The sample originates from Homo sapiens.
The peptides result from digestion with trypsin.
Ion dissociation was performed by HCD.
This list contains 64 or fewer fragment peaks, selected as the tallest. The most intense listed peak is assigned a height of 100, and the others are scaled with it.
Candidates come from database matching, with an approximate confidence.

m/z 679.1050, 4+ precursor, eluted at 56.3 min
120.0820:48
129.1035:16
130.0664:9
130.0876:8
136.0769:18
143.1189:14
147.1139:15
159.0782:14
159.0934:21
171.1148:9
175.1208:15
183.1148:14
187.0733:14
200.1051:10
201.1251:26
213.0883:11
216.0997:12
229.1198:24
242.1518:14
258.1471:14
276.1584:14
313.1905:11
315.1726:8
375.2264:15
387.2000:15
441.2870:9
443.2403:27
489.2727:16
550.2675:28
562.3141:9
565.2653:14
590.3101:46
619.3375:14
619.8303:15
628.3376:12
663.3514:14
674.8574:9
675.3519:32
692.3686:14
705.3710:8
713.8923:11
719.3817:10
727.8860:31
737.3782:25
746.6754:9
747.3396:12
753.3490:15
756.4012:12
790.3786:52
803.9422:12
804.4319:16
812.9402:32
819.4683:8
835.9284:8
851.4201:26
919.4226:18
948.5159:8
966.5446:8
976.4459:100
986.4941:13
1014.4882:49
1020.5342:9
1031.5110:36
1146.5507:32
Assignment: RSAQFFNYKIQALGLGEDWNVEK (99%)
Mods: none
Elemental formula: C124H185N33O36
Precursor error: +9.2 ppm
Intensity explained: 76%
Bonds covered: 18 of 22
Order not shown by the fragments: R1-Q4, K9-I10
Matched peaks: y8 (976.4459), y6 (790.3786), b8 (1014.4882), immonium F (120.0820), b5 (590.3101), y5 (675.3519), y10 (1146.5507), b14 2+ (812.9402), b12 2+ (727.8860), b4 (443.2403), b7 (851.4201), int VE-CO (201.1251), b6 (737.3782), int VE (229.1198), immonium W (159.0934), y7 (919.4226), immonium Y (136.0769), y1-H2O (129.1035), y4 (489.2727), b14-NH3 2+ (804.4319), y1 (147.1139), b10-NH3 2+ (619.8303), y3 (375.2264), y10-NH3 2+ (565.2653), int LG-CO (143.1189), b10-H2O 2+ (619.3375), b11 2+ (692.3686), y2 (276.1584), int GE (187.0733), int SA (159.0782), int IQ (242.1518), y2-H2O (258.1471), a8 (986.4941), b14-H2O 2+ (803.9422), b10 2+ (628.3376), int IQA (313.1905), int AQ (200.1051), int LG (171.1148), a5 (562.3141), int KIQA (441.2870), y1-NH3 (130.0876)